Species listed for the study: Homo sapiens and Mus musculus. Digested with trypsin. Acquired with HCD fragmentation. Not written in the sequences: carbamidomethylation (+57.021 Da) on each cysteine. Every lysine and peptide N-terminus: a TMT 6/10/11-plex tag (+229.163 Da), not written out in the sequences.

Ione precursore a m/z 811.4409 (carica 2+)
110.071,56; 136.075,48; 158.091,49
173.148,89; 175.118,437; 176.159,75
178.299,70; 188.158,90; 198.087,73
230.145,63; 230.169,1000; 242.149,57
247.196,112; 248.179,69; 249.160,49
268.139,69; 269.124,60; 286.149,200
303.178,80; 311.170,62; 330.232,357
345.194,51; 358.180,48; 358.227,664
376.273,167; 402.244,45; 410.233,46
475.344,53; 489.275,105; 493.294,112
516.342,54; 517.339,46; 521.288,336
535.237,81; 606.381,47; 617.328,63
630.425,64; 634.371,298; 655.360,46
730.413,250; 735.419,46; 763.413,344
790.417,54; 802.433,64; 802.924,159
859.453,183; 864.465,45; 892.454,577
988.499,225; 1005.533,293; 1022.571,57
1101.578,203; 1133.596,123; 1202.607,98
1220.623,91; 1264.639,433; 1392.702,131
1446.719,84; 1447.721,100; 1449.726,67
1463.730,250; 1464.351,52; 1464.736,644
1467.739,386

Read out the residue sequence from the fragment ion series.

The 2+ precursor ion, m/z 811.4409, has neutral mass 1620.867 Da.

y ions in order from the C-terminus, measured from water plus a proton (19.018):
y1 175.118: +156.100 = R
y2 303.178: +128.060 = Q
y3 402.244: +99.066 = V
y4 489.275: +87.031 = S
y5 617.328: +128.053 = Q
y6 730.413: +113.085 = L/I
y7 859.453: +129.040 = E
y8 988.499: +129.046 = E
y9 1101.578: +113.079 = L/I
y10 1264.639: +163.061 = Y
Subtract the last y ion from the whole peptide (MH+): 357.24 = Q with the terminal +229.16

b ions in order from the N-terminus, measured from a proton (1.007):
b1 358.227: +357.220 = Q with the terminal +229.16
b2 521.288: +163.061 = Y
b3 634.371: +113.083 = L/I
b4 763.413: +129.042 = E
b5 892.454: +129.041 = E
b6 1005.533: +113.079 = L/I
b7 1133.596: +128.063 = Q
b8 1220.623: +87.027 = S
From the last b ion to the whole peptide (MH+ - H2O): 383.24 = a gap of unknown composition

Assigned peptide QYLEELQSVQR, theoretical mass 1620.867 Da. Telling L from I takes more than these masses.

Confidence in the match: 99%
Fragment ions:
  175.12 y1
  303.18 y2
  402.24 y3
  489.28 y4
  617.33 y5
  730.41 y6
  859.45 y7
  988.50 y8
  1101.58 y9
  1264.64 y10
  358.23 b1
  521.29 b2
  634.37 b3
  763.41 b4
  892.45 b5
  1005.53 b6
  1133.60 b7
  1220.62 b8
  158.09 y1-NH3
  286.15 y2-NH3
  1202.61 b8-H2O
  330.23 a1
  493.29 a2
  606.38 a3
  735.42 a4
  864.47 a5
  802.43 precursor-H2O^2
  802.92 precursor-NH3^2
  242.15 internal-LQ
  535.24 internal-YLEE
  136.08 imm Y
  230.17 intact tag